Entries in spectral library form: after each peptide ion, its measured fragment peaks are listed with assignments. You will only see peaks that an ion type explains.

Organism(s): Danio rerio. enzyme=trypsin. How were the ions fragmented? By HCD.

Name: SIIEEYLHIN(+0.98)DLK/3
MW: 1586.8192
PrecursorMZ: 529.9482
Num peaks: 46
173.129 100 a2
199.181 3 int(II-CO)
201.124 17 b2
215.140 24 int(IE-CO)
223.156 3 int(LH-CO)
227.176 1 int(II)
229.119 3 int(IN(+0.98))
231.098 3 int(EE-CO)
241.083 2 int(EE-H2O)
242.187 2 y2-H2O
243.135 20 int(IE)
251.151 5 int(LH)
259.093 7 int(EE)
260.198 24 y2
265.119 2 int(EY-CO)
293.114 1 int(EY)
344.147 2 int(IN(+0.98)D)
364.236 1 int(LHI)
366.178 2 int(HIN(+0.98))
370.702 2 y6++
372.178 6 int(IEE)
375.225 3 y3
404.146 2 int(EEY-H2O)
414.214 2 int(YLH)
422.157 4 int(EEY)
427.243 2 y7++
481.205 9 int(HIN(+0.98)D)
490.252 5 y4
508.776 2 y8++
535.241 3 int(IEEY)
543.256 2 int(EYLH)
564.292 2 y9-H2O++
573.297 2 y9++
603.338 8 y5
628.812 4 y10-H2O++
637.819 3 y10++
638.319 3 y10++ iso1
694.364 2 y11++
694.863 3 y11++ iso1
722.384 2 y6-H2O
740.396 15 y6
853.481 7 y7
1016.554 5 y8
1127.577 1 y9-H2O
1145.587 6 y9
1274.628 4 y10
Conf.: 0.99